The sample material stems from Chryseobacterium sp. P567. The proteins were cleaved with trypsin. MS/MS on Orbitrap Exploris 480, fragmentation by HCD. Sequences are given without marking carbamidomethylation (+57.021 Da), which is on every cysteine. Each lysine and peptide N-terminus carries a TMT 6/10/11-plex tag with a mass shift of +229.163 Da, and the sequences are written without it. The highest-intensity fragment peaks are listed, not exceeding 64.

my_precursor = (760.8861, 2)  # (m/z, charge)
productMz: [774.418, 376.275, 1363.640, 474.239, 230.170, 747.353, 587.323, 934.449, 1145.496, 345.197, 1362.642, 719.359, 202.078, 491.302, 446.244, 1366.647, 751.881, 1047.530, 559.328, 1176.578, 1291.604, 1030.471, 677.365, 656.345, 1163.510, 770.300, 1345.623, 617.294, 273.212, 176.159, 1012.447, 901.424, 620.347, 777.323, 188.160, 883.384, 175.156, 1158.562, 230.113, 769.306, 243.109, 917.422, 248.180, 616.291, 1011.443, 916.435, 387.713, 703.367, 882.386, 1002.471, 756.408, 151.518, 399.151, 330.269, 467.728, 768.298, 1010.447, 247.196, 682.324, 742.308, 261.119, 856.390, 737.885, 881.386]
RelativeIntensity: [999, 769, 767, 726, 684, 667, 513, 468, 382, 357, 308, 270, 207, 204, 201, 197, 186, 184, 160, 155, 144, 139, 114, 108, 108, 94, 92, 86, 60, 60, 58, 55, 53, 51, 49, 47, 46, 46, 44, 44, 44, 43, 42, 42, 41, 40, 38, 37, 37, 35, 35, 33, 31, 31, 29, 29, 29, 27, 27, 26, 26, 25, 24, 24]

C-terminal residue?
It is lysine (K).

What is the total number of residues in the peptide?
9 residues.

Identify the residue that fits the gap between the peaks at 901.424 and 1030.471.
The peaks are 129.047 apart, matching glutamate (E) with residue mass 129.043.

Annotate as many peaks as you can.
y1 +K (376.275), y2 +D (491.302), y3 +E (620.347), y4 +G (677.365), y5 +P (774.418), y5++ (387.713), y6 +C (934.449), y6++ (467.728), y7 +I (1047.530), y8 +E (1176.578), b1 +D (345.197), b2 +E (474.239), b3 +I (587.323), b4 +C (747.353), b6 +PG (901.424), b7 +E (1030.471), b8 +D (1145.496), y5-H2O (756.408), y6-H2O (916.435), y6-NH3 (917.422), y8-H2O (1158.562), a2 (446.244), a3 (559.328), a4 (719.359), a7 (1002.471), parent-H2O++ (751.881), int. PGED (399.151), intact tag (230.170)

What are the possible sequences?
DEICPGEDK
Match probability: 99%

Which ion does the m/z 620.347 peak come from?
What appears at m/z 620.347 is y3, namely the last 3 residues (EDK), charge 1+.

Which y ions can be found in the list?
y1, y2, y3, y4, y5, y6, y7 and y8.

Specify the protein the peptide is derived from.
Lysine--tRNA ligase (lysS, A0AAD0YZA9, Chryseobacterium indologenes), residues 83 to 91.